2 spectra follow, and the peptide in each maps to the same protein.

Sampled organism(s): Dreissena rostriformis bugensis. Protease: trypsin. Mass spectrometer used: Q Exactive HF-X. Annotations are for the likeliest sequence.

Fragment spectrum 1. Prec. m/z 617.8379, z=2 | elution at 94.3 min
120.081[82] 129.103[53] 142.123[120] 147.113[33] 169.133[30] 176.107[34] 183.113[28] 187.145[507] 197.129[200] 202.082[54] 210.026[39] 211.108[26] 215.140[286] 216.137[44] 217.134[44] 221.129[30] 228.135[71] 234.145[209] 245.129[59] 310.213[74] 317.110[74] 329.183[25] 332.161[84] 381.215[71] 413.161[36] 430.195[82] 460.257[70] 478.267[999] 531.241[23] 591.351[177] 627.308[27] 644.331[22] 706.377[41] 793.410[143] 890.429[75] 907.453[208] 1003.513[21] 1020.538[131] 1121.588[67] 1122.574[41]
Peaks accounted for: 478.267 y4 | 187.145 a2 | 215.140 b2 | 234.145 y2 | 907.453 y8 | 197.129 b2-H2O | 591.351 y5 | 793.410 y7 | 1020.538 y9 | 332.161 PFS internal | 430.195 LNSD internal | 120.081 Imm-F | 890.429 y8-NH3 | 310.213 b3-H2O | 317.110 NSD internal | 228.135 LN internal | 381.215 y3 | 460.257 y4-H2O | 1121.588 y10 | 245.129 PF internal | 202.082 NS internal | 129.103 y1-H2O | 216.137 y2-H2O | 217.134 PF-CO internal | 706.377 y6 | 147.113 y1 | 329.183 TLN internal | 644.331 b6 | 1003.513 y9-NH3
What it could be:
1. ITLNSDIPFSK [0.99]

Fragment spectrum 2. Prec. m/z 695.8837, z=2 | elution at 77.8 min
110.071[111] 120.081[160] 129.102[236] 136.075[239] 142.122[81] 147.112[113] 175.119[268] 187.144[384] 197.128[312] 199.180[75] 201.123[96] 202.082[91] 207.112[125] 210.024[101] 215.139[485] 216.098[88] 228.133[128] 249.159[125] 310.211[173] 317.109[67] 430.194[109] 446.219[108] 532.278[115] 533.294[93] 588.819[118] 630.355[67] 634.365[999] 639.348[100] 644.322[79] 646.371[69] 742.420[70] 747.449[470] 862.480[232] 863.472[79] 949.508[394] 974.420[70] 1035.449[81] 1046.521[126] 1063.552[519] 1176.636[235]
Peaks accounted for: 634.365 y5 | 1063.552 y9 | 215.139 b2 | 747.449 y6 | 949.508 y8 | 187.144 a2 | 197.128 b2-H2O | 175.119 y1 | 1176.636 y10 | 862.480 y7 | 310.211 b3-H2O | 120.081 Imm-F | 228.133 LN internal | 1046.521 y9-NH3 | 588.819 y10²⁺ | 532.278 y9²⁺ | 430.194 LNSD internal | 639.348 y11²⁺ | 202.082 NS internal | 644.322 b6 | 317.109 NSD internal
What it could be:
1. ITLNSDIPFSKR [0.90]

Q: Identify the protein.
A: Large ribosomal subunit protein eL22 (DPMN_129218, A0A9D4K0B8, Dreissena polymorpha).

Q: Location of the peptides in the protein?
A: ITLNSDIPFSK (76-86), ITLNSDIPFSKR (76-87).

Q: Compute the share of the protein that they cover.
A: 9% coverage, from 12 of 135 residues.